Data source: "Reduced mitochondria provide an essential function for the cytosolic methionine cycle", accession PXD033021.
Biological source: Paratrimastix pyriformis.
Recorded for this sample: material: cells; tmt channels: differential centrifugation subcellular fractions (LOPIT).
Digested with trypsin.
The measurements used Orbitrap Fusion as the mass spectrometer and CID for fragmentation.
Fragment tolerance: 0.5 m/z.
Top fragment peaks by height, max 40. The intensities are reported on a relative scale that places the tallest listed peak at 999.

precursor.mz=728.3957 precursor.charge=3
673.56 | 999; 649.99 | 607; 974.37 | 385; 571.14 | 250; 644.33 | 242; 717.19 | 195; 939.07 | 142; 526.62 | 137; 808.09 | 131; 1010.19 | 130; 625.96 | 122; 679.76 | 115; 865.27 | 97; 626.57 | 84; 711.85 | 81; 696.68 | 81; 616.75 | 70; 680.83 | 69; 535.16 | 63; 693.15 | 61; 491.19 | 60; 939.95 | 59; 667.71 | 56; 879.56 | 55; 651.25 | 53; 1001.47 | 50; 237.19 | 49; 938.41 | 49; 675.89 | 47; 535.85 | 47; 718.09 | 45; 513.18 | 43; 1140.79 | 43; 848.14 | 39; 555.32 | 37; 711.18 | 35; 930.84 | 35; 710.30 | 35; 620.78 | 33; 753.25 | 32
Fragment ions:
* 237.19 = y2 +AF
* 555.32 = b3 +[TMT6plex]-ILV
* 1140.79 = b10
* 571.14 = b10²⁺
* 644.33 = b11²⁺ +F
* 679.76 = b12²⁺ +A
* 808.09 = b14²⁺ +QQ
* 865.27 = b15²⁺ +N
* 974.37 = b17²⁺ +FA
* 526.62 = b9-H2O²⁺
Possible peptides: {"[TMT6plex]-ILVGLGDTAAFAQQNFAAF": 0.60}
Precursor neutral mass: 2182.165 Da